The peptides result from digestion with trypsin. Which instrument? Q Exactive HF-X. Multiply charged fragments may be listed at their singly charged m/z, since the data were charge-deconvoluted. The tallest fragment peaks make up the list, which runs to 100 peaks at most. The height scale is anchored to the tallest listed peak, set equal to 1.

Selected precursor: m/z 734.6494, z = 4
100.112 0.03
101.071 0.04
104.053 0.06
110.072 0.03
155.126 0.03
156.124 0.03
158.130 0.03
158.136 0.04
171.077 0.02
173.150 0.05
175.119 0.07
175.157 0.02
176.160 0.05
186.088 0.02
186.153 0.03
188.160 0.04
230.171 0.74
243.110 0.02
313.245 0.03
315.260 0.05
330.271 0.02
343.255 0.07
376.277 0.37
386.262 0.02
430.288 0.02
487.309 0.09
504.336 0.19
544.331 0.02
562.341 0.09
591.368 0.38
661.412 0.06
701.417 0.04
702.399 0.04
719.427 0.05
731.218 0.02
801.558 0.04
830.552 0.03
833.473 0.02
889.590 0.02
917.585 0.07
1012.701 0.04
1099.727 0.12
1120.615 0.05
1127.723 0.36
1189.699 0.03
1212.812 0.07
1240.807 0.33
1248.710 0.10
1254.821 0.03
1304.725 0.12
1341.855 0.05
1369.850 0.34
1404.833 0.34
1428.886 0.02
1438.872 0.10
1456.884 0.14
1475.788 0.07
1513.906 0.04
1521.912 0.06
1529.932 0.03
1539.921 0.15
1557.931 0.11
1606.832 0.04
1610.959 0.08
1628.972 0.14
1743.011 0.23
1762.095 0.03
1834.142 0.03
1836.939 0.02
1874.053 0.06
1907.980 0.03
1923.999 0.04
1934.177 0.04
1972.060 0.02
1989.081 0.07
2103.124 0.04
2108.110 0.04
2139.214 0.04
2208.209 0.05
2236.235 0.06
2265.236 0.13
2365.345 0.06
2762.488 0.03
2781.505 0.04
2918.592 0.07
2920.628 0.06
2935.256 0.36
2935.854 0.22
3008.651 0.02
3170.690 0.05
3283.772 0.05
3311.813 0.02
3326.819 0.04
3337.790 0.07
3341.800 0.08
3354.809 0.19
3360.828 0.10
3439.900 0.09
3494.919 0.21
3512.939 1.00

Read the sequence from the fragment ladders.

Precursor: m/z 734.6494; charge: 4+; neutral mass: 2934.568 Da.

In the y series, reading runs from the C-terminus and begins at water plus a proton (19.018):
y1 376.277: +357.259 = K(+229.16)
y2 504.336: +128.059 = Q
y3 591.368: +87.032 = S
y4 719.427: +128.059 = Q
y5 833.473: +114.046 = N
Remaining mass between the last y ion and MH+: 2102.10 = a stretch of undetermined residues

b ladder, read from the N-terminal end, beginning with a proton (1.007):
b ion 830.552: +829.545 = a stretch of undetermined residues
b ion 917.585: +87.033 = S
b ion 1127.723: +210.138 = a gap that could be L/I + P
b ion 1240.807: +113.084 = L/I
b ion 1369.850: +129.043 = E
b ion 1456.884: +87.034 = S
b ion 1557.931: +101.047 = T
b ion 1628.972: +71.041 = A
b ion 1743.011: +114.039 = N
b ion 1874.053: +131.042 = M
b ion 1989.081: +115.028 = D
b ion 2103.124: +114.043 = N

Partial sequence: [829.545 Da]S[210.138 Da]LESTANMDNNQSQK[TMT6plex]. L = Leu or Ile.

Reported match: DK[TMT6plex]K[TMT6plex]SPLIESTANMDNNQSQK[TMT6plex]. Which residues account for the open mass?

829.545 = DK[TMT6plex]K[TMT6plex] (calculated 829.543)
210.138 = PL (calculated 210.137)
Calculated mass 2934.569 Da; observed 2934.568 Da.

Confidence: high
Peak annotations: 230.171 -> whole tag | 591.368 -> y3+ | 376.277 -> y1+ | 1127.723 -> b6+ | 1369.850 -> b8+ | 1240.807 -> b7+ | 1743.011 -> b12+ | 504.336 -> y2+ | 1539.921 -> b10-H2O+ | 1628.972 -> b11+ | 1456.884 -> b9+ | 1099.727 -> a6+ | 1557.931 -> b10+ | 1438.872 -> b9-H2O+ | 487.309 -> y2-NH3+ | 1610.959 -> b11-H2O+ | 1212.812 -> a7+ | 917.585 -> b4+ | 1989.081 -> b14+ | 104.053 -> imm(M) | 1874.053 -> b13+ | 1341.855 -> a8+ | 719.427 -> y4+ | 101.071 -> imm(Q) | 701.417 -> y4-H2O+ | 702.399 -> y4-NH3+ | 2103.124 -> b15+ | 1529.932 -> a10+ | 830.552 -> b3+ | 889.590 -> a4+ | 833.473 -> y5+ | 1972.060 -> b14-NH3+ | 1428.886 -> a9+